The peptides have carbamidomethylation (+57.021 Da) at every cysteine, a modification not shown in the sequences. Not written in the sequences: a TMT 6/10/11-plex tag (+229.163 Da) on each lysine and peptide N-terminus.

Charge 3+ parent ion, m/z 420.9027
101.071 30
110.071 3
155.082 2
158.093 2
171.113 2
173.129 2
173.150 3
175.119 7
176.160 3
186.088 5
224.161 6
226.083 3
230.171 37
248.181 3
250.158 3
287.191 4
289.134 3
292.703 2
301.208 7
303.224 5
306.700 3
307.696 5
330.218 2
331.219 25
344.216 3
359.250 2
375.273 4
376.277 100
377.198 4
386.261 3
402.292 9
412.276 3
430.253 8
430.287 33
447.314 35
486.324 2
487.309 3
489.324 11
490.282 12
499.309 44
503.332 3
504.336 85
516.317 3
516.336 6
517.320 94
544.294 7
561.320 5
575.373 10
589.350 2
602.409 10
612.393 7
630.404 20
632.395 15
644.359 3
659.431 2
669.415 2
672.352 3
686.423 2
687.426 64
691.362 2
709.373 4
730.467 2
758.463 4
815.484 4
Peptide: AENQVLAMR (confidence 0.90)
Modifications: only the fixed ones | Theoretical neutral mass: 1259.6859 Da | Share of listed intensity explained: 16% | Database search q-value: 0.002 | From protein: B-cell receptor-associated protein 31 (BCAP31, P51572) | Measured neutral mass: 1259.686 Da | Residues whose order the peaks leave open: A7-M8
Assignments:
- 230.171: cleaved tag
- 101.071: imm(Q)
- 490.282: y_4
- 430.253: b_2
- 301.208: b_1
- 544.294: b_3
- 175.119: y_1
- 377.198: y_3
- 672.352: b_4
- 644.359: a_4
- 289.134: y_2-NH3
- 158.093: y_1-NH3
- 589.350: y_5

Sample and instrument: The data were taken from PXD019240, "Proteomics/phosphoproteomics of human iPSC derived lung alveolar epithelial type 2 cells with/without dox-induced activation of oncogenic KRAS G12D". Source species: Homo sapiens. The sample: strain: iPSC line with NKX2-1 GFP and SFTPC tdTomato reporters; material: iPSC-derived alveolar epithelial type 2 cells; genotype: doxycycline-inducible KRAS G12D in AAVS1; extract: whole proteome; tmt mix: doxycycline vs vehicle. The proteins had been digested by trypsin. Acquisition instrument: Q Exactive HF-X. Fragments with a clear isotope pattern were recalculated as singly charged ions.